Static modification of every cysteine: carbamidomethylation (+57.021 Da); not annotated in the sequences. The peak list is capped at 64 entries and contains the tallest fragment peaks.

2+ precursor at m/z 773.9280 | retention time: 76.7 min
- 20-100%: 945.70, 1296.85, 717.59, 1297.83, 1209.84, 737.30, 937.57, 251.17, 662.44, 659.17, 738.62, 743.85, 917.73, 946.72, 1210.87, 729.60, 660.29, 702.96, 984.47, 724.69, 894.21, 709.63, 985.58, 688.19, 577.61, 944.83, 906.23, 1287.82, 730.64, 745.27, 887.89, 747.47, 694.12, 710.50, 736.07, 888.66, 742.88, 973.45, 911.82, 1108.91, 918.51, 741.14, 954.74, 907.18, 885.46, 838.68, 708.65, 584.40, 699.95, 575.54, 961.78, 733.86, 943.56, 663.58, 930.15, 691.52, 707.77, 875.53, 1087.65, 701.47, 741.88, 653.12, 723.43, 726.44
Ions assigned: 575.54 y5; 662.44 y6; 945.70 y9; 1108.91 y10; 1209.84 y11; 1296.85 y12; 717.59 y13^2; 251.17 b2; 659.17 b6; 885.46 b8; 1287.82 b12; 584.40 b5-H2O; 954.74 b9-H2O; 663.58 y6 13C; 946.72 y9 13C; 1210.87 y11 13C; 1297.83 y12 13C
Candidate: LHSTYGLISLSDIK
Match confidence: 0.99
Mods: none
Chemical formula: C70H115N17O22
Mass error: +0.8 ppm
Explained intensity: 37%
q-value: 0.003
From protein: Endo-1,4-beta-glucanase (celM, Q601F0)
Observed mass: 1545.841 Da
Cleavage: one end was not made by the enzyme
Order not fixed by the main ion series: L10-D12, I13-K14

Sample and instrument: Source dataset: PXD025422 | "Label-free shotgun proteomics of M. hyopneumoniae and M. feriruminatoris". Species listed for the study: Mesomycoplasma hyopneumoniae 232 and Mycoplasma feriruminatoris. The sample: strain: 232; material: cells; medium: Hayflick medium without glucose with 0.5% sodium pyruvate; time: 48 h growth. Protein digestion was performed with trypsin. Which instrument and fragmentation? LTQ Orbitrap Velos and CID. Fragment tolerance: 0.5 m/z.